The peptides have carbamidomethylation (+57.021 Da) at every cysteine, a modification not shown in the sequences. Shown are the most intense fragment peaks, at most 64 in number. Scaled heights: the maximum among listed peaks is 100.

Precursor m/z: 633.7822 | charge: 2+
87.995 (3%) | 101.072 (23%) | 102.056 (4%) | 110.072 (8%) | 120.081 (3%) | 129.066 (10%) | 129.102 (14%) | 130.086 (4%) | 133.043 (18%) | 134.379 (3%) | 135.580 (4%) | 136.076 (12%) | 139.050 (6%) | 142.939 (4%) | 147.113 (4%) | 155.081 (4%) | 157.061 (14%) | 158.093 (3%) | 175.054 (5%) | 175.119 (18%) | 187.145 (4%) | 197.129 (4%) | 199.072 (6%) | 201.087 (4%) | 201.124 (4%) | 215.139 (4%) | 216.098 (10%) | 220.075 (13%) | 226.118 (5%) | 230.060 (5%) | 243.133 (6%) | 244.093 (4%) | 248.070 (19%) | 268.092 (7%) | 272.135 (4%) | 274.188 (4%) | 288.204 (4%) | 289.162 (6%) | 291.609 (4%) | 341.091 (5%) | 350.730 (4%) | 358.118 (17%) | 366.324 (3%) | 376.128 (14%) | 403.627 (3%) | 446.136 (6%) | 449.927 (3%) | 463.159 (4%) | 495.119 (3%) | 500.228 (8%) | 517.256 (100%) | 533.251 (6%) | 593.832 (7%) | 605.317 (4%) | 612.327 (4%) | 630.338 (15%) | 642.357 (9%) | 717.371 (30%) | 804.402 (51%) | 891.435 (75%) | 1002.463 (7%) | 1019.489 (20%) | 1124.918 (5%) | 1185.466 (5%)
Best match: CSQSSSLPMNR
Est. probability: 99%
PTMs: only the fixed ones
Explained intensity: 68%
Backbone bonds with an ion: 8 of 10
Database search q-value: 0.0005
From protein: Filamin A-interacting protein 1-like (Filip1l, Q6P6L0)
Position in protein: 847-857
Organism: Mus musculus
Precursor neutral mass: 1265.550 Da
Ions assigned:
101.072  imm Q
133.043  a1
158.093  y1-NH3
175.119  y1
201.124  internal SL
216.098  internal SQ
220.075  a2
230.060  b2-H2O
248.070  b2
272.135  y2-NH3
289.162  y2
358.118  b3-H2O
376.128  b3
446.136  b4-NH3
463.159  b4
500.228  y4-NH3
517.256  y4
630.338  y5
717.371  y6
804.402  y7
891.435  y8
1002.463  y9-NH3
1019.489  y9

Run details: Species in the dataset: Homo sapiens and Mus musculus. Experimental condition: strain: C2 myotubes; material: myotube lysate pull-down eluate (gel band). The protein sample was treated with trypsin for digestion. Acquisition was done on Q Exactive. The peak lists were processed by MaxQuant, which moves fragments of known charge to their 1+ m/z.